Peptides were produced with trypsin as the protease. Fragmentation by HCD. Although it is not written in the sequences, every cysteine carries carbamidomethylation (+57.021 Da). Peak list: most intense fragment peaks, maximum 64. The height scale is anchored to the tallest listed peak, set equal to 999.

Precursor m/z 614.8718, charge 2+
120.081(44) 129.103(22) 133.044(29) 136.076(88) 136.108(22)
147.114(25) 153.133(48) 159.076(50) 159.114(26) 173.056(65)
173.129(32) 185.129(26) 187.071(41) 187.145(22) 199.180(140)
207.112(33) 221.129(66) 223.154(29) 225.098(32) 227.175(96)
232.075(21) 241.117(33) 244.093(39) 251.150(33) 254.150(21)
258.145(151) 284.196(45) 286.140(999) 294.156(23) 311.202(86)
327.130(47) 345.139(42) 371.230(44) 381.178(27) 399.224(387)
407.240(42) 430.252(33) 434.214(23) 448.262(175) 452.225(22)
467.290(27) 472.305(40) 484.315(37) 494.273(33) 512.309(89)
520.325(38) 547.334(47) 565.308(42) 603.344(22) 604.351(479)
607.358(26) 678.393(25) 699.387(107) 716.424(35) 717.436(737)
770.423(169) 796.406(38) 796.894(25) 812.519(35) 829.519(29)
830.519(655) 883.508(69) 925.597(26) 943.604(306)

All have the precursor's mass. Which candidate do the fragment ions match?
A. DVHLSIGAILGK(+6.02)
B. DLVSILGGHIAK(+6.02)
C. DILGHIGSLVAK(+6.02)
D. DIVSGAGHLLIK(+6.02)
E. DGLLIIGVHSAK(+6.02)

Selected: E, DGLLIIGVHSAK(+6.02). Matched b and y ions per candidate: 1 for A, 1 for B, 3 for C, 1 for D and 13 for E.

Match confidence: 99%
Matched peaks:
* 286.140 = b(3)
* 717.436 = y(7)
* 830.519 = y(8)
* 604.351 = y(6)
* 399.224 = b(4)
* 943.604 = y(9)
* 448.262 = y(4)
* 258.145 = a(3)
* 199.180 = internal LL-CO
* 227.175 = internal LL
* 512.309 = b(5)
* 311.202 = y(3)
* 173.056 = b(2)
* 159.076 = internal SA
* 153.133 = y(1)
* 547.334 = y(5)
* 284.196 = internal GLL
* 371.230 = a(4)
* 407.240 = internal IGVH
* 472.305 = y(9)^2
* 484.315 = a(5)
* 430.252 = y(4)-H2O
* 225.098 = internal HS
* 925.597 = y(9)-H2O
* 294.156 = internal GVH
* 136.108 = y(1)-NH3